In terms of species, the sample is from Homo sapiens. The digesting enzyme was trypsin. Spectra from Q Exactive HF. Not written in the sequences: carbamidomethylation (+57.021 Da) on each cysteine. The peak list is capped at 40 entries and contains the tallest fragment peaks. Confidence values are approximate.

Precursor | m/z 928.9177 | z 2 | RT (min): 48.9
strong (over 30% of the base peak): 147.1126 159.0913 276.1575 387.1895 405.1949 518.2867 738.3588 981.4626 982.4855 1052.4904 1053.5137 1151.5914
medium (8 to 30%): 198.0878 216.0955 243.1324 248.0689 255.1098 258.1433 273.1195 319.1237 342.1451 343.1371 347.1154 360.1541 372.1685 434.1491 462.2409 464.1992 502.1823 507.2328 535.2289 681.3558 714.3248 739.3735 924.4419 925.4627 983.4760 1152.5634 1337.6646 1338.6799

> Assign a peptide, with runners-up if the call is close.
GSQSCWVAGWGYIEEK [near certain, 99%]

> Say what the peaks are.
y1 = 147.11, immonium W = 159.09, int(IE) = 243.13, int(SC) = 248.07, b3-H2O = 255.11, y2-H2O = 258.14, b3 = 273.12, y2 = 276.16, int(CW-CO) = 319.12, b4-H2O = 342.15, int(CW) = 347.12, b4 = 360.15, int(AGWG) = 372.17, y3-H2O = 387.19, y3 = 405.19, int(SCW) = 434.15, y4 = 518.29, y5 = 681.36, y6 = 738.36, y7 = 924.44, y8 = 981.46, y9 = 1052.49, y10 = 1151.59, y11 = 1337.66

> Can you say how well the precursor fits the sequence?
The deviation from the calculated m/z of 928.9172 is +0.5 ppm.

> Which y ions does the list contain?
y1, y2, y3, y4, y5, y6, y7, y8, y9, y10 and y11.

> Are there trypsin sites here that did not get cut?
Zero missed sites.

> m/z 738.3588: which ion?
m/z 738.3588 is due to y6, that is, the last 6 residues (GYIEEK), charge 1+.